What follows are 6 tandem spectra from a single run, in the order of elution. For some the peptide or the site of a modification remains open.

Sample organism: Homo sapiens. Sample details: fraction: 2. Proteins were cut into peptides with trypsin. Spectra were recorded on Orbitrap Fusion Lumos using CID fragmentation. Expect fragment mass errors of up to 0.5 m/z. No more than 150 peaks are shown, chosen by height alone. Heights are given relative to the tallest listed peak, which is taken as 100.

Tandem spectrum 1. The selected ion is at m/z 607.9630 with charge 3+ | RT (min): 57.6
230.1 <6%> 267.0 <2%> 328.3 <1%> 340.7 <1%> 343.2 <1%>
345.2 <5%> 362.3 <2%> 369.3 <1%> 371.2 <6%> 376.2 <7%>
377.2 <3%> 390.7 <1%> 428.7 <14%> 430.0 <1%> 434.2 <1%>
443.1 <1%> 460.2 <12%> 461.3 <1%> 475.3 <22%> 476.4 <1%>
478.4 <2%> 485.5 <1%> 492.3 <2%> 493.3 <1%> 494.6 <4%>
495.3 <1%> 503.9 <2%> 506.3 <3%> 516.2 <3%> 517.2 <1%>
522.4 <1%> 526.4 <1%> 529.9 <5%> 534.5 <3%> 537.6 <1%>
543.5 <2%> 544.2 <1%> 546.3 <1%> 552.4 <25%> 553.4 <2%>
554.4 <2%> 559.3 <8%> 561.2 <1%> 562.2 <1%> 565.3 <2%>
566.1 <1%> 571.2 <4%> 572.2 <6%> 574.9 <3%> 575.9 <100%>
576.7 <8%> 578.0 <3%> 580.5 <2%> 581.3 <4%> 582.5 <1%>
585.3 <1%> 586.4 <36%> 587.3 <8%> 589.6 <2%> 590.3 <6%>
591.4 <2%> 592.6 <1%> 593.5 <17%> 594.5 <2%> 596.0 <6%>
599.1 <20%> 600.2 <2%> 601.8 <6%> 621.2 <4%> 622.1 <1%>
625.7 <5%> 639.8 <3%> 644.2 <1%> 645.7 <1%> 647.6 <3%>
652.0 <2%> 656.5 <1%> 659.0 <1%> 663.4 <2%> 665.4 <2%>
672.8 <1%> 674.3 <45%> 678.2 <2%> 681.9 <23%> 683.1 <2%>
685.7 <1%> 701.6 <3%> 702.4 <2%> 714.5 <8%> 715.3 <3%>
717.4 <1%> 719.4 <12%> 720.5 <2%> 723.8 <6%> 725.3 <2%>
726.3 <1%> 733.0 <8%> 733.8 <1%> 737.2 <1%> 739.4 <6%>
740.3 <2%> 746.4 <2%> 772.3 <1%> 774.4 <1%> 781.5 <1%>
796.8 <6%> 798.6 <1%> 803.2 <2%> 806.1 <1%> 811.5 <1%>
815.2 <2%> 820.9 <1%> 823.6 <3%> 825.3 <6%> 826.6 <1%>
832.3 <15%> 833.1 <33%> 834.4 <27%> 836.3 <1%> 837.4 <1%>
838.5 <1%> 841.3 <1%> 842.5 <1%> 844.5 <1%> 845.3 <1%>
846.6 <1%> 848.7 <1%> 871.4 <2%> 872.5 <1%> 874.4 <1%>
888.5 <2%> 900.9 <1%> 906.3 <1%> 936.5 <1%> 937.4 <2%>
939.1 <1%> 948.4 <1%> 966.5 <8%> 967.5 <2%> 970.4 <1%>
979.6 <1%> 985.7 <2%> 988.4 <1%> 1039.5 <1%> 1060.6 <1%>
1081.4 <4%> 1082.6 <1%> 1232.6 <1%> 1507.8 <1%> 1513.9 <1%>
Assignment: unknown
Measured neutral mass: 1820.867 Da

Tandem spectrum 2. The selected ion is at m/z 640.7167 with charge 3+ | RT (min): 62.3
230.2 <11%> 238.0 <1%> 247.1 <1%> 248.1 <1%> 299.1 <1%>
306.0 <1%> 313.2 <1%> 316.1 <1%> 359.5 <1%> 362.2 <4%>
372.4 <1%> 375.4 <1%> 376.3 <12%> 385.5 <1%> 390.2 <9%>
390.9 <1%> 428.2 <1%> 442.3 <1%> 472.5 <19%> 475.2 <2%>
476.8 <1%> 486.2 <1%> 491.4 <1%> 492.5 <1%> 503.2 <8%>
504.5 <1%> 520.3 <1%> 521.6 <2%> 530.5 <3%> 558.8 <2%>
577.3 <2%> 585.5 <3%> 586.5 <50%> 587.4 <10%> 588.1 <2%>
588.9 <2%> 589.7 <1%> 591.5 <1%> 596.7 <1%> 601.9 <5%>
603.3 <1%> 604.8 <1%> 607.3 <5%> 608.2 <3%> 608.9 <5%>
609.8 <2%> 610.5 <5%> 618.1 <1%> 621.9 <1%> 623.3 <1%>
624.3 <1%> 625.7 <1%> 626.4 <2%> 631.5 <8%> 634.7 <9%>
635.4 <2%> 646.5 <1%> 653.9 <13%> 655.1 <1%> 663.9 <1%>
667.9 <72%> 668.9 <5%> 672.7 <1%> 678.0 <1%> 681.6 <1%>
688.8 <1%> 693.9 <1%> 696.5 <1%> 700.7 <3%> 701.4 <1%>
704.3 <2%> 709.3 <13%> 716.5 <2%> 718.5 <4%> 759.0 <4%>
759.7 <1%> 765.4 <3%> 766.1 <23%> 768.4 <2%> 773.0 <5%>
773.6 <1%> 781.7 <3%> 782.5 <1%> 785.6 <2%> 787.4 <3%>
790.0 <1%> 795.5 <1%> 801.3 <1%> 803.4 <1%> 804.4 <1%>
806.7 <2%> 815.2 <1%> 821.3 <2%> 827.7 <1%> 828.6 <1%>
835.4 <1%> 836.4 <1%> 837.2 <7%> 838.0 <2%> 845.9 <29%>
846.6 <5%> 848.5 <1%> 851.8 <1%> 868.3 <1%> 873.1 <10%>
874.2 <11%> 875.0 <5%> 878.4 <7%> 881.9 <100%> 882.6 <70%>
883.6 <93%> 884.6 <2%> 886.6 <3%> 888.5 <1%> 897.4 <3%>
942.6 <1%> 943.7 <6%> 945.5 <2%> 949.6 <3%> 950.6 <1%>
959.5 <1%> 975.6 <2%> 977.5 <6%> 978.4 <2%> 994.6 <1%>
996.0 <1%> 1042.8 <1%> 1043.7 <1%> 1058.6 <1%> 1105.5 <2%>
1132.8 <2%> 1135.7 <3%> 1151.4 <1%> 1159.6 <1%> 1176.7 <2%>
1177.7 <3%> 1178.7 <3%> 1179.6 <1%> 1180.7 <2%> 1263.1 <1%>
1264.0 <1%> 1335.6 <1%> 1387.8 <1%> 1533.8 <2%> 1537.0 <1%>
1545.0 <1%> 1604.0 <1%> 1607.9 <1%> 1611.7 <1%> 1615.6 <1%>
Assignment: [TMT6plex]-C[Carbamidomethyl]LQSC[Carbamidomethyl]VK[TMT6plex]PLK[TMT6plex]
Est. probability: 0.99
Modified residues: a TMT 6/10/11-plex tag on the N-terminus, carbamidomethylation on C1, carbamidomethylation on C5, a TMT 6/10/11-plex tag on K7 and a TMT 6/10/11-plex tag on K10; Protein's organism: Homo sapiens; Measured neutral mass: 1919.128 Da
Fragment ions: a(1) (362.2) | y(1) (376.3) | b(1) (390.2) | y(4)++ or y(2)-NH3 (472.5) | b(2) (503.2) | y(3) (586.5) | y(3) isotope (587.4) | y(6)++ (601.9) | b(3) (631.5) | prec-H2O+++ (634.7) | b(7)++ (667.9) | y(8)++ (709.3) | b(4) (718.5) | y(9)++ (766.1) | b(9)++ (773.0) | b(5) (878.4) | y(4) (943.7) | b(6) (977.5) | b(6) isotope (978.4)

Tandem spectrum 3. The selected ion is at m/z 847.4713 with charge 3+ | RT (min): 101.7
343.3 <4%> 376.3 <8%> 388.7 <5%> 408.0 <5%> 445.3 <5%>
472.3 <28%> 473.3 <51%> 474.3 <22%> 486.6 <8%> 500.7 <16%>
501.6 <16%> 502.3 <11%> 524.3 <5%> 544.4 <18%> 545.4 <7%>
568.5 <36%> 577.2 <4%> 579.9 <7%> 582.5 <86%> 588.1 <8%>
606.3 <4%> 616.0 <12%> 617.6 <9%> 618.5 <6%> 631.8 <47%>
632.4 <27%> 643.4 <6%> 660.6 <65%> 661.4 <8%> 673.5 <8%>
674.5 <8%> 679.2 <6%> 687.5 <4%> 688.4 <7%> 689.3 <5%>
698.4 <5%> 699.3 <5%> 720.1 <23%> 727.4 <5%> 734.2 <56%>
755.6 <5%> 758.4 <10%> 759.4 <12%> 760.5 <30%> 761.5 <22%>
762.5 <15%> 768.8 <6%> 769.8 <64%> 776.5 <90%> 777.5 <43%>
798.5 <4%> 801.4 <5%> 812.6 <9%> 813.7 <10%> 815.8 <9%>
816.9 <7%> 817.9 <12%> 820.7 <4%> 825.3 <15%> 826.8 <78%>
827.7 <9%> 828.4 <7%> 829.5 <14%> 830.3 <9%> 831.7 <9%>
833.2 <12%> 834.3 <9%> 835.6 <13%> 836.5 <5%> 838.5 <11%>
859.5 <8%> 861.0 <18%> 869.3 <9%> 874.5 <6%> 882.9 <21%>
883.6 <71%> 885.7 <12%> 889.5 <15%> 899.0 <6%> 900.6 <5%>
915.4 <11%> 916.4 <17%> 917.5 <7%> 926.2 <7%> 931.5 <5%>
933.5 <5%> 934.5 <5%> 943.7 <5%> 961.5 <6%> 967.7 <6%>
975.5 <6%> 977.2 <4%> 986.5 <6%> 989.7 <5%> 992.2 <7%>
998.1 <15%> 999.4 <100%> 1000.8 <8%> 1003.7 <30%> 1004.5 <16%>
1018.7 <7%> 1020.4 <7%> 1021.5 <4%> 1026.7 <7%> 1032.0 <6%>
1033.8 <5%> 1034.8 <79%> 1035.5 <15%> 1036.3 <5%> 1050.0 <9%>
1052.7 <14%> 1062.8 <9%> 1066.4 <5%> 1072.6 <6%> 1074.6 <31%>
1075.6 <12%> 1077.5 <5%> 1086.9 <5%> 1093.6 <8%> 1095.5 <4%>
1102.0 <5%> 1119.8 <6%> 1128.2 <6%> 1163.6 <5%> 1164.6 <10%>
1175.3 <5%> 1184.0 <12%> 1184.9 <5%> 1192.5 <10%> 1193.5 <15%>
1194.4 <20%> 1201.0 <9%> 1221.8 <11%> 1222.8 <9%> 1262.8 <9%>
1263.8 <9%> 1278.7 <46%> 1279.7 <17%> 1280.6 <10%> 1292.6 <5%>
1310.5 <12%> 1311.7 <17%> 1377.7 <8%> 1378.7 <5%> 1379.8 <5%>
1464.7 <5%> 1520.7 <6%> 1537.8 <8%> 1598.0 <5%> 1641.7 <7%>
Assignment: [TMT6plex]-K[TMT6plex]NLEGYVGFANLPNQVYR
Est. probability: 0.99
Modified residues: a TMT 6/10/11-plex tag on the N-terminus and a TMT 6/10/11-plex tag on K1; Protein's organism: Homo sapiens; Measured neutral mass: 2539.392 Da
Fragment ions: b(4)++ (472.3) | b(6)++ (582.5) | b(8)++ (660.6) | a(2) (673.5) | b(9)++ (734.2) | y(6)-H2O (758.4) | y(6)-NH3 (759.4) | b(10)-H2O++ (760.5) | b(10)++ (769.8) | y(6) (776.5) | y(6) isotope (777.5) | b(11)++ (826.8) | y(7) (889.5) | b(4) (943.7) | b(5) (1000.8) | y(8) (1003.7) | y(8) isotope (1004.5) | b(15)++ (1052.7) | y(9) (1074.6) | y(9) isotope (1075.6) | b(17)++ (1184.0) | y(10) (1221.8) | y(10) isotope (1222.8) | b(7) (1262.8) | y(11) (1278.7) | y(11) isotope (1279.7) | y(12) (1377.7) | y(12) isotope (1378.7) | b(10) (1537.8)

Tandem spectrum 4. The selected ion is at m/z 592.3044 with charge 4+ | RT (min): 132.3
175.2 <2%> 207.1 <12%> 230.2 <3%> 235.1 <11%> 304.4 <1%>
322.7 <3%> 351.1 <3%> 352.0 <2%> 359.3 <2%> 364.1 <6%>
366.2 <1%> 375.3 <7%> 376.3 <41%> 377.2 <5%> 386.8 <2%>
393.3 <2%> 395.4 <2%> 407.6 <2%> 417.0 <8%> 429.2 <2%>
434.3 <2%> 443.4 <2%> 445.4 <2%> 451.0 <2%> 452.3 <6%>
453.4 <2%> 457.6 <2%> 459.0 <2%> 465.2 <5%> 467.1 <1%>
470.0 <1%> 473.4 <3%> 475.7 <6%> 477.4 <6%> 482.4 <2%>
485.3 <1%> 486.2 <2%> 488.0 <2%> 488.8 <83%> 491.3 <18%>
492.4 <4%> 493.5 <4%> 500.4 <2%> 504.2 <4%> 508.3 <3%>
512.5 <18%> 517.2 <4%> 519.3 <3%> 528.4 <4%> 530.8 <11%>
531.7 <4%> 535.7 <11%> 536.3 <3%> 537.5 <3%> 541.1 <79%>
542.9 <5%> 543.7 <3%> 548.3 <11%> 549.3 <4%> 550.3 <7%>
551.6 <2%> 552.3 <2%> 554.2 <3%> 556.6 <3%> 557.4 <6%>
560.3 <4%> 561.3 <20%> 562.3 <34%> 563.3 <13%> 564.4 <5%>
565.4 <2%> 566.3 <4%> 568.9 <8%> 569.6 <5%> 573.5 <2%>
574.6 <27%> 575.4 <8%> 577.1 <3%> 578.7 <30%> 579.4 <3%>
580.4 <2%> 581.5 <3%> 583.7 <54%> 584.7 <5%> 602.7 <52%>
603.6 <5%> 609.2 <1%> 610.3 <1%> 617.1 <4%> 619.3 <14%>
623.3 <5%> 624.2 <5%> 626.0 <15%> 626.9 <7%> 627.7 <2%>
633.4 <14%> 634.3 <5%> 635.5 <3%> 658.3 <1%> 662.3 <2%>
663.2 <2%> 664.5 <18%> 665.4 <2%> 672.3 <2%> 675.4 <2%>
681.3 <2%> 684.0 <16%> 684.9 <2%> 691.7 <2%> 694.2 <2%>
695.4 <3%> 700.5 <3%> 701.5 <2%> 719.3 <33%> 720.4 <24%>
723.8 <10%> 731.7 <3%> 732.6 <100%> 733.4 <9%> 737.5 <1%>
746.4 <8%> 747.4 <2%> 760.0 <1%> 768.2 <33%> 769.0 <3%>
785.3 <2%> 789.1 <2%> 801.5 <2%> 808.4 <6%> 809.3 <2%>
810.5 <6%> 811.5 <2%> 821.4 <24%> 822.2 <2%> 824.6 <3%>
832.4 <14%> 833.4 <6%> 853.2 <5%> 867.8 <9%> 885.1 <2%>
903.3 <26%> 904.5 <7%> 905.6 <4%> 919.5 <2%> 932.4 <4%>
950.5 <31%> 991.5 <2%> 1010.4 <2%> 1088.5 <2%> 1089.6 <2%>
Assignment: [TMT6plex]-ESDTGLAPPALWDLAADK[TMT6plex], carrying a calcium ion in place of two protons (+37.947 Da) at an undetermined site
Est. probability: 0.90
Protein's organism: Homo sapiens; Measured neutral mass: 2365.188 Da
Fragment ions: y(1) (376.3) | y(1) isotope (377.2) | y(2) (491.3) | y(2) isotope (492.4) | b(3) (561.3) | y(3) (562.3) | y(3) isotope (563.3) | y(4) (633.4) | b(4) (662.3) | y(10)++ (684.0) | b(5) (719.3) | y(11)++ (732.6) | y(5) (746.4) | y(5) isotope (747.4) | y(12)++ (768.2) | b(6) (832.4) | b(6) isotope (833.4) | b(14)++ (867.8)

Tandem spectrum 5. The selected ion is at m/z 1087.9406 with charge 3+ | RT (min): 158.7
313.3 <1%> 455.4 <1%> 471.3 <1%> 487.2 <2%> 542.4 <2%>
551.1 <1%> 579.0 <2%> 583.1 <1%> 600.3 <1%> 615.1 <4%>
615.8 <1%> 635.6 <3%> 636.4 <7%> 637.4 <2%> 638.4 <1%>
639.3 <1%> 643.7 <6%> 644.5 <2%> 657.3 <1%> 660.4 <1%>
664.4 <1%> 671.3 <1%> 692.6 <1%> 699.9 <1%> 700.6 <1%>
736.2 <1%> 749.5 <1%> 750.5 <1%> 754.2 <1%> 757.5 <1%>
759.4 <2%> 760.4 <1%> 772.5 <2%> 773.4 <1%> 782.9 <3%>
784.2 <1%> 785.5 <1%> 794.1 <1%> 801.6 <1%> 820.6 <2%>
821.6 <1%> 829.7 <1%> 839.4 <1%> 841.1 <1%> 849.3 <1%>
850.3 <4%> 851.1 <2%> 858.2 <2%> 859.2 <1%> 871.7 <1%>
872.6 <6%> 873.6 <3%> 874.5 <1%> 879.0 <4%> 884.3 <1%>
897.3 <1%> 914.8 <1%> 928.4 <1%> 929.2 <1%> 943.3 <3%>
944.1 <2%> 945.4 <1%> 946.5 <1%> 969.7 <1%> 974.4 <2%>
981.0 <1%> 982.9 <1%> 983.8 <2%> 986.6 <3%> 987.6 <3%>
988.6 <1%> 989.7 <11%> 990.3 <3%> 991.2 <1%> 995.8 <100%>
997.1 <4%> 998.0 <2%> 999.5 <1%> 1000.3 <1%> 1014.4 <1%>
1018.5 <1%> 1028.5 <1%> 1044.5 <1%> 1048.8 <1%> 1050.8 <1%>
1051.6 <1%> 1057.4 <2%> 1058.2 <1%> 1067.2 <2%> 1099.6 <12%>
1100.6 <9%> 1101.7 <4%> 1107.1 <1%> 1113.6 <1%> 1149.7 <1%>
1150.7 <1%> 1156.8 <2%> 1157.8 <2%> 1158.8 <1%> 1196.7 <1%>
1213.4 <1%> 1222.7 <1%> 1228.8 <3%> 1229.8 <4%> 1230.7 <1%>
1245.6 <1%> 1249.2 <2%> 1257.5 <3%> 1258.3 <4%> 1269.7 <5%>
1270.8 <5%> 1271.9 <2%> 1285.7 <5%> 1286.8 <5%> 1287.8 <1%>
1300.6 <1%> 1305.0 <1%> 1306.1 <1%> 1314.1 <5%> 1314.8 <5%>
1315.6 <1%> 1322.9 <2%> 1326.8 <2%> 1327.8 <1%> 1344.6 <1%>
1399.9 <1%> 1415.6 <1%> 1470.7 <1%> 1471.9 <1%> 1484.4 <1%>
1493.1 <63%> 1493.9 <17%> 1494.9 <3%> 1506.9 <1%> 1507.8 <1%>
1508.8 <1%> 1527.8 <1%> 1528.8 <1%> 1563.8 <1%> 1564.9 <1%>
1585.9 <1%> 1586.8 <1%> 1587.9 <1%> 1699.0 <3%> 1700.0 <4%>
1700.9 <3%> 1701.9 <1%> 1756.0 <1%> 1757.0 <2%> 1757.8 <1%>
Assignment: [TMT6plex]-TITDVINIGIGGSDLGPLM[Oxidation]VTEALK[TMT6plex]PY
Est. probability: 0.90
Modified residues: a TMT 6/10/11-plex tag on the N-terminus, oxidation on M19 and a TMT 6/10/11-plex tag on K25; Protein's organism: Homo sapiens; Measured neutral mass: 3260.800 Da
Fragment ions: y(3) (636.4) | y(3) isotope (637.4) | b(15)++ (850.3) | b(6) (872.6) | b(6) isotope (873.6) | b(18)++ (983.8) | b(7) (986.6) | y(17)++ (997.1) | b(19)++ (1057.4) | b(8) (1099.6) | b(8) isotope (1100.6) | b(9) (1156.8) | b(9) isotope (1157.8) | b(23)++ (1257.5) | b(10) (1269.7) | b(15) (1699.0)

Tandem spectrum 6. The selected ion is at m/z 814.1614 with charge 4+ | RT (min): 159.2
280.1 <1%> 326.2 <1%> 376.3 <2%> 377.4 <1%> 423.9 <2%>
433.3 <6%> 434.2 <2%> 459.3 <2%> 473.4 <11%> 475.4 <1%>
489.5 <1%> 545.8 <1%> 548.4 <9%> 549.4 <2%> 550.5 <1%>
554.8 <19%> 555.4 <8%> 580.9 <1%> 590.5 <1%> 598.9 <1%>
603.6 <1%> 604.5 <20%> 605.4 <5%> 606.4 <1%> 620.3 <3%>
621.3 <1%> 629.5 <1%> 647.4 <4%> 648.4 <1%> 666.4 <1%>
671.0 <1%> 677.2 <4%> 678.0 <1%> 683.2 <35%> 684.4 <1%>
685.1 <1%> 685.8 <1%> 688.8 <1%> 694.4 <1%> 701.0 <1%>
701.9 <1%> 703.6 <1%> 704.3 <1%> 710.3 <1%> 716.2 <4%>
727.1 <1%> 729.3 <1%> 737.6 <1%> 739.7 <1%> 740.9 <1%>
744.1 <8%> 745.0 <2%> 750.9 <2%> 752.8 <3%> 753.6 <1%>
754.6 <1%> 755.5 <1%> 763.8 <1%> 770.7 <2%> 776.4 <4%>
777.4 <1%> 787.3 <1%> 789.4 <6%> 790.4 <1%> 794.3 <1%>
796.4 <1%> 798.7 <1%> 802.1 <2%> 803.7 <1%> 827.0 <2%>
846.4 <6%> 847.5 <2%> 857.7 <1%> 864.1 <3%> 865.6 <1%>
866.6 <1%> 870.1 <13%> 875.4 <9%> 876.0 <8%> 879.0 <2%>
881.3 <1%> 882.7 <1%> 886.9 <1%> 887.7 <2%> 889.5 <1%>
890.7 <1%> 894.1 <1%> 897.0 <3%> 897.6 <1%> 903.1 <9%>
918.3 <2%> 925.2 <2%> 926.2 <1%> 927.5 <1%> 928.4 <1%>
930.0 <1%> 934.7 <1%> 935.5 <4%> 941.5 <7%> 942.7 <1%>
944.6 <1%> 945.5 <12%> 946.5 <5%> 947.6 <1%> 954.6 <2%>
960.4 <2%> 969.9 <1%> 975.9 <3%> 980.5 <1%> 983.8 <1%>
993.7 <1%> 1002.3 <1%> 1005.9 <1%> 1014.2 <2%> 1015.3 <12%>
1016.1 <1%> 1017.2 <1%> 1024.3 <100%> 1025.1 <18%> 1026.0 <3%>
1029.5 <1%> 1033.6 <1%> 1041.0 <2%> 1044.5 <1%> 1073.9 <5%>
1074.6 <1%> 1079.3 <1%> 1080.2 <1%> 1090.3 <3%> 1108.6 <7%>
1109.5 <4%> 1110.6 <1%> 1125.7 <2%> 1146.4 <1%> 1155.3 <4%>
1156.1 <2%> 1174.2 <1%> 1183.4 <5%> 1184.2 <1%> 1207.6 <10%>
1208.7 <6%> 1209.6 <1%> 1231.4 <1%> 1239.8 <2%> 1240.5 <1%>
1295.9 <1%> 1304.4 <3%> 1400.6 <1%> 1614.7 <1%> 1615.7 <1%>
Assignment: unidentified
Measured neutral mass: 3252.616 Da